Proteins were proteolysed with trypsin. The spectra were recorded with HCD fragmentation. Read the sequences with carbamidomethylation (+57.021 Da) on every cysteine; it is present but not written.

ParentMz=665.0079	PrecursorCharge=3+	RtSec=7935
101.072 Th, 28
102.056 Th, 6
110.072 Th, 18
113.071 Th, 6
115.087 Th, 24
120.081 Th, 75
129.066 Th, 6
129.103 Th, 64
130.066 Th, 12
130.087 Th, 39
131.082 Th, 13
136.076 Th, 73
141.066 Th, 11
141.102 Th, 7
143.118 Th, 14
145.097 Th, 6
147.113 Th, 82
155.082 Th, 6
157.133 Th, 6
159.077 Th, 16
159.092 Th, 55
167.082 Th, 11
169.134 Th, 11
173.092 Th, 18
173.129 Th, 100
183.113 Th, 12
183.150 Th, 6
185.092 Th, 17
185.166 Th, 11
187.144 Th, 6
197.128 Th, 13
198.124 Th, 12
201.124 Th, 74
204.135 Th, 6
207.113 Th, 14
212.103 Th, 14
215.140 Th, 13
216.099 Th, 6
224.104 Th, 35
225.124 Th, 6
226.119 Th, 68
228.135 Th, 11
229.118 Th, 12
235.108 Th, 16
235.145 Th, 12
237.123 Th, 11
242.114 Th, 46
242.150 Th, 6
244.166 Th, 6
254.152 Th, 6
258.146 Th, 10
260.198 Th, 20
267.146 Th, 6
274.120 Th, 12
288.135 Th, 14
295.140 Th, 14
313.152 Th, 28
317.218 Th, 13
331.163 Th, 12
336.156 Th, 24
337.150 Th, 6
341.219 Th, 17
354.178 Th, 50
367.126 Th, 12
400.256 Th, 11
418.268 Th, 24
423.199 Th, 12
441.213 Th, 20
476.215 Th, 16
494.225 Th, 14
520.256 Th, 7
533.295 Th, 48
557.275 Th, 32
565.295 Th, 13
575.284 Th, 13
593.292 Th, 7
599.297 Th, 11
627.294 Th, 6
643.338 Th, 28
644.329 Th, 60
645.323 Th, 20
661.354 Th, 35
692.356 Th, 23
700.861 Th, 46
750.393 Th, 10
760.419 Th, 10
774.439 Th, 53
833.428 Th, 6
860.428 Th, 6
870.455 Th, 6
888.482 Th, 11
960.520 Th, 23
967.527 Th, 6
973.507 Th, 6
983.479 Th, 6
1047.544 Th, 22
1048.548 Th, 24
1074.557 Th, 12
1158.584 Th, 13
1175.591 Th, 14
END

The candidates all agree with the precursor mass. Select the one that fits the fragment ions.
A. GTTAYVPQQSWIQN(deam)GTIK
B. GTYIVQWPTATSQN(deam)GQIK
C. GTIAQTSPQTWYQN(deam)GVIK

Choice A, GTTAYVPQQSWIQN(deam)GTIK. How many b and y ions does each candidate match? 16 for A, 4 for B and 3 for C.

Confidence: 0.99
Labelled peaks:
147.113  y1
260.198  y2
418.268  y4
533.295  y5
267.146  y5^2
661.354  y6
774.439  y7
960.520  y8
1047.544  y9
1175.591  y10
700.861  y12^2
750.393  y13^2
159.077  b2
331.163  b4
494.225  b5
593.292  b6
129.103  y1-H2O
130.087  y1-NH3
400.256  y4-H2O
201.124  y4-NH3^2
258.146  y5-H2O^2
643.338  y6-H2O
644.329  y6-NH3
1158.584  y10-NH3
692.356  y12-NH3^2
141.066  b2-H2O
242.114  b3-H2O
313.152  b4-H2O
476.215  b5-H2O
575.284  b6-H2O
131.082  a2
145.097  TA-CO internal
155.082  TA-H2O internal
169.134  VP-CO internal
173.092  TA internal
187.144  TI-CO internal
197.128  VP internal
198.124  PQ-CO internal
207.113  AY-CO internal
215.140  TI internal
216.099  QS internal
226.119  PQ internal
235.108  AY internal
242.150  IQ internal
274.120  SW internal
336.156  TAY internal
354.178  PQQ internal
441.213  PQQS internal
627.294  PQQSW internal
101.072  imm(Q)
136.076  imm(Y)
159.092  imm(W)
1048.548  y9 isotope